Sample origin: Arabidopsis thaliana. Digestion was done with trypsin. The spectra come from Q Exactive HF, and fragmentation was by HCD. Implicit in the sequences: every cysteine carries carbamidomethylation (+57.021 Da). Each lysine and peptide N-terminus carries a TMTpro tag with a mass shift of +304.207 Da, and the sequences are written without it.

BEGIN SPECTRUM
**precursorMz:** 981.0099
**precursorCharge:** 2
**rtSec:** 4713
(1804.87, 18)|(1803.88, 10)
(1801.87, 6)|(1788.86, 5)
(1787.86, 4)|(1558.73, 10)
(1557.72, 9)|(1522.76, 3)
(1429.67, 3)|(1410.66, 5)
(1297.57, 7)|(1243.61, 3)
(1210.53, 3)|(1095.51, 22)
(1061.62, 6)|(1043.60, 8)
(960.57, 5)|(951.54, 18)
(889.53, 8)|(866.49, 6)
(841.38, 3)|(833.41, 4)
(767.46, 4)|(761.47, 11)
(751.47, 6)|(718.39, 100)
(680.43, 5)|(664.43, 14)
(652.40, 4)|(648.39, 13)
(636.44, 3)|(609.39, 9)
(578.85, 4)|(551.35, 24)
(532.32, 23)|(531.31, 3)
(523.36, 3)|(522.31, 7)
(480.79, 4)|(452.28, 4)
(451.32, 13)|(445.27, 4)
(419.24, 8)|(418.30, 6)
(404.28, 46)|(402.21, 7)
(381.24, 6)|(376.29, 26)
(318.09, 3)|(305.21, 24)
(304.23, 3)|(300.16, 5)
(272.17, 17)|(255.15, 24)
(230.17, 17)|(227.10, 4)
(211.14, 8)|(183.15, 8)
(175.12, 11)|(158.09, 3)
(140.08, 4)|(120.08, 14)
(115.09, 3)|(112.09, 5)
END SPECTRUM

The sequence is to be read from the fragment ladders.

For the precursor at m/z 981.0099 in charge state 2+, the neutral mass is 1960.005 Da.

The y series is read from the C-terminus and starts from water plus a proton (19.018):
y1 175.12: +156.10 = R
y2 272.17: +97.05 = P
y3 419.24: +147.07 = F
y4 532.32: +113.08 = L/I
y 718.39: +186.07 = perhaps W, or A + D, or E + G (order unknown)
y 833.41: +115.02 = D
y 1095.51: +262.10 = perhaps D + F, or M + M (order unknown)
y 1210.53: +115.02 = D
y 1297.57: +87.04 = S
y 1410.66: +113.09 = L/I
y 1557.72: +147.06 = F
What is left from the last y ion to MH+: 403.29 = V with the terminal +304.21

Beginning at a proton (1.007), read the b ions from the N-terminus:
b1 404.28: +403.27 = V with the terminal +304.21
b2 551.35: +147.07 = F
b3 664.43: +113.08 = L/I
b4 751.47: +87.04 = S
b5 866.49: +115.02 = D
b 1243.61: +377.12 = a gap that this step does not resolve
b 1429.67: +186.06 = perhaps W, or A + D, or E + G (order unknown)

These singly charged ions give only part of the sequence: VFLSD(262.10 Da)D(186.06 Da)LFPR. Mass does not tell L from I, so L stands for either.

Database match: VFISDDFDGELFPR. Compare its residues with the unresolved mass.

The gap of 262.10 is DF, calculated 262.095.
The gap of 186.06 is GE, calculated 186.064.
Its calculated mass is 1959.990 Da, and the precursor gives 1960.005.

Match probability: 0.90
Identified fragments: 175.12 [y1 +R], 272.17 [y2 +P], 419.24 [y3 +F], 532.32 [y4 +L], 718.39 [y6 +GE], 833.41 [y7 +D], 1095.51 [y9 +DF], 1210.53 [y10 +D], 1297.57 [y11 +S], 1410.66 [y12 +I], 1557.72 [y13 +F], 404.28 [b1 +V], 551.35 [b2 +F], 664.43 [b3 +I], 751.47 [b4 +S], 866.49 [b5 +D], 1243.61 [b8 +DFD], 1429.67 [b10 +GE], 158.09 [y1-NH3], 255.15 [y2-NH3], 402.21 [y3-NH3], 376.29 [a1], 523.36 [a2], 636.44 [a3], 300.16 [GEL internal], 318.09 [SDD internal], 112.09 [immonium R-NH3], 120.08 [immonium F], 305.21 [whole tag], 1558.73 [y13+i]